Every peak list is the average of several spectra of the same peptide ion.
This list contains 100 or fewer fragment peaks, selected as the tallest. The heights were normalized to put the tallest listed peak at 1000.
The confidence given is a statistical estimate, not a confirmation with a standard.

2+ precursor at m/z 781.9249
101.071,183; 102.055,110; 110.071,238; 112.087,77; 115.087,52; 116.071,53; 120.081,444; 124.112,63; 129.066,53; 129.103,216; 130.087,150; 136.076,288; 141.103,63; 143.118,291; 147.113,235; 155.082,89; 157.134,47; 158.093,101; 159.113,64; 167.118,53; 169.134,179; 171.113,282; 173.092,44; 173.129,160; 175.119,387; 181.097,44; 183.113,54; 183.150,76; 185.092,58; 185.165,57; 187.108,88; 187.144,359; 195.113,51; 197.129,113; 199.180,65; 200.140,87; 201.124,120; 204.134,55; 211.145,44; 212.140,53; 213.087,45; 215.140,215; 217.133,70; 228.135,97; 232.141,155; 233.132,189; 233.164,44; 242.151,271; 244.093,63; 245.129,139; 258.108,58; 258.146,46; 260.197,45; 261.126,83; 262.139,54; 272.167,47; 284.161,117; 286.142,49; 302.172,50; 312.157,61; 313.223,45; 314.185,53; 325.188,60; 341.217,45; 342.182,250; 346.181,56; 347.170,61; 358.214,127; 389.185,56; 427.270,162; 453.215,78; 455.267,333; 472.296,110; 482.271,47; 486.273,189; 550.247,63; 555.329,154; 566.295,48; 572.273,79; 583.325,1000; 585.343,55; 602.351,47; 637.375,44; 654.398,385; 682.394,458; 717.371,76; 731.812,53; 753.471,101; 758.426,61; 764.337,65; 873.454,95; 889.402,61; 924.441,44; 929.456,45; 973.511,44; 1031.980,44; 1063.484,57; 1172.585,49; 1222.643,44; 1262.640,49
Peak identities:
m/z 120.081: immonium F
m/z 129.103: y1-18
m/z 130.087: y1-17
m/z 143.118: a2
m/z 147.113: y1
m/z 171.113: b2
m/z 242.151: b3
m/z 262.139: y2
m/z 313.223: a4
m/z 341.217: b4
m/z 602.351: y6
m/z 717.371: y7
m/z 873.454: y9
m/z 1222.643: y12
Likeliest peptide: GIAVTTFGVDGALVDK (confident)
Modified residues: none
Chemical formula: C70H115N17O23
Theoretical neutral mass: 1561.8352 Da
Backbone bonds with an ion: 8 of 15
From protein: L-fuculokinase (fucK, P11553)
Protein positions: 76-91
Organism: Escherichia coli
Residues the ladder does not order: G1-I2, T5-F7, G8-V9, G11-V14

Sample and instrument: The sample was prepared from Escherichia coli. Fragment ions were generated by HCD.